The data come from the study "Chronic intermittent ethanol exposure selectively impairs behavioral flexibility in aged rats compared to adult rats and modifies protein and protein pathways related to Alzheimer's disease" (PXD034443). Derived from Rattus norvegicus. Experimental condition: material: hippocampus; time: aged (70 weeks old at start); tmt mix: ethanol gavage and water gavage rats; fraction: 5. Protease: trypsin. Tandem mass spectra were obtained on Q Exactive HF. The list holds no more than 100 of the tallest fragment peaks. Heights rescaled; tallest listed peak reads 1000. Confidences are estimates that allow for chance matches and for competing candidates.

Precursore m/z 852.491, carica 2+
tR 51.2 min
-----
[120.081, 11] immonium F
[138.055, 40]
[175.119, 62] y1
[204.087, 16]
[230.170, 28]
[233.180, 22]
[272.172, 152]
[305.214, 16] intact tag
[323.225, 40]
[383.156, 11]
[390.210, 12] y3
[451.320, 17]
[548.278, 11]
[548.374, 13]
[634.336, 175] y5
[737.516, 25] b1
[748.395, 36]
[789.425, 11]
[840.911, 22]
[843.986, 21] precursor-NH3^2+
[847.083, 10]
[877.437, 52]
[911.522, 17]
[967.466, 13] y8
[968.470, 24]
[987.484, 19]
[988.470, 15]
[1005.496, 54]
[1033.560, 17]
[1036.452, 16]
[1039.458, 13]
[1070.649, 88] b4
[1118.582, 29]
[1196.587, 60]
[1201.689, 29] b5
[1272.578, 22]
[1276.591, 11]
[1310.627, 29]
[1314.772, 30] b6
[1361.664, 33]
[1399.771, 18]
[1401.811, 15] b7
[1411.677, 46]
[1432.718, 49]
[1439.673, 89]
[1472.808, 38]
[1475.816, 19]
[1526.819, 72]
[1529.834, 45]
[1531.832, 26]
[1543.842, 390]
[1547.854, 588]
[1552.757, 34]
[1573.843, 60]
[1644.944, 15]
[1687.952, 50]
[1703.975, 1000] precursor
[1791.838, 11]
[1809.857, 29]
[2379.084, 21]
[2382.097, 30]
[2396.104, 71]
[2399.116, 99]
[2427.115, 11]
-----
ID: [+304.2071]-K[+304.2071]AFDMISQR
Assignment confidence: strong
Mods: a TMTpro tag on the N-terminus and a TMTpro tag on K1; Molecular formula: C63[13C]14H128N16[15N]4O20S; Monoisotopic mass: 1702.9686 Da; Matched intensity: 36%; Backbone bonds with an ion: 6 of 8; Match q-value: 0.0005; Species: Rattus norvegicus; Observed mass: 1702.967 Da